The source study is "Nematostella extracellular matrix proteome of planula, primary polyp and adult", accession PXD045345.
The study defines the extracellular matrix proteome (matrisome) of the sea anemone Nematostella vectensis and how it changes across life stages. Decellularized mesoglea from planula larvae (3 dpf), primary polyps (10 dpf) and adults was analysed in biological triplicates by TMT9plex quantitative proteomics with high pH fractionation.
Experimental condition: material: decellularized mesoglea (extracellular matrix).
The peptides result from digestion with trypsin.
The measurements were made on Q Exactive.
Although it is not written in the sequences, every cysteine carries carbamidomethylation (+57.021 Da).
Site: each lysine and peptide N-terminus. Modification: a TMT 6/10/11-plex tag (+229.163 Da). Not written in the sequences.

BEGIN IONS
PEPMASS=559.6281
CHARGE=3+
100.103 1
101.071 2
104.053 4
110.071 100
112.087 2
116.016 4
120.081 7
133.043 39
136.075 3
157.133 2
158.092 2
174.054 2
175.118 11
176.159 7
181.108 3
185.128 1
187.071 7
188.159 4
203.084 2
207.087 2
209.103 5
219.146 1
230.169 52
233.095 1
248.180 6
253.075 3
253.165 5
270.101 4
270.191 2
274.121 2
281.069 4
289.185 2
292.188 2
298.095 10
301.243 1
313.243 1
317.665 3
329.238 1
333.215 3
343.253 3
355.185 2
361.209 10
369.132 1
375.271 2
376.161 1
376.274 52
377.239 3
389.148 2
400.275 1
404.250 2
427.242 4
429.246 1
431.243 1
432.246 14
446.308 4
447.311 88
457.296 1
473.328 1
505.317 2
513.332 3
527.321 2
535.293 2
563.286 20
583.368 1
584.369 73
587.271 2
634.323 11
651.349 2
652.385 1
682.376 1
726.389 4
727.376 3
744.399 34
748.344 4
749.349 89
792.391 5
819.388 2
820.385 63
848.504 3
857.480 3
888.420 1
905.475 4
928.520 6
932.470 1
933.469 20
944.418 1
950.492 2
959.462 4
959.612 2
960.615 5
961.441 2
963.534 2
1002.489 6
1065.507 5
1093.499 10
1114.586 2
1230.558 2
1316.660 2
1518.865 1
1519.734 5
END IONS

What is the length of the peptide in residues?
11 residues in total.

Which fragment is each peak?
y1 at 376.274 | y2 at 447.311 | y3 at 584.369 | y4 at 744.399 | y5 at 857.480 | y5^2 at 429.246 | y6 at 928.520 | y8 at 1114.586 | y10 at 1316.660 | b1 at 361.209 | b2 at 432.246 | b3 at 563.286 | b4 at 634.323 | b5 at 749.349 | b6 at 820.385 | b7 at 933.469 | b8 at 1093.499 | b9 at 1230.558 | y4-H2O at 726.389 | y4-NH3 at 727.376 | a1 at 333.215 | a2 at 404.250 | a3 at 535.293 | a6 at 792.391 | a7 at 905.475 | a8 at 1065.507 | internal-AL-CO at 157.133 | internal-HA-CO at 181.108 | internal-AL at 185.128 | internal-AD at 187.071 | internal-AM at 203.084 | internal-HA at 209.103 | internal-CH-CO at 270.101 | internal-LC at 274.121 | internal-CH at 298.095 | internal-CHA at 369.132 | internal-AMAD at 389.148 | imm(M) at 104.053 | imm(H) at 110.071 | imm(C(cam)) at 133.043 | cleaved tag at 230.169

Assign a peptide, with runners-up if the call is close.
MAMADALCHAK
Assignment confidence: almost certain

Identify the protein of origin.
Cytosol aminopeptidase domain-containing protein (NEMVEDRAFT_v1g189660, A7SGM8), residues 353 to 363.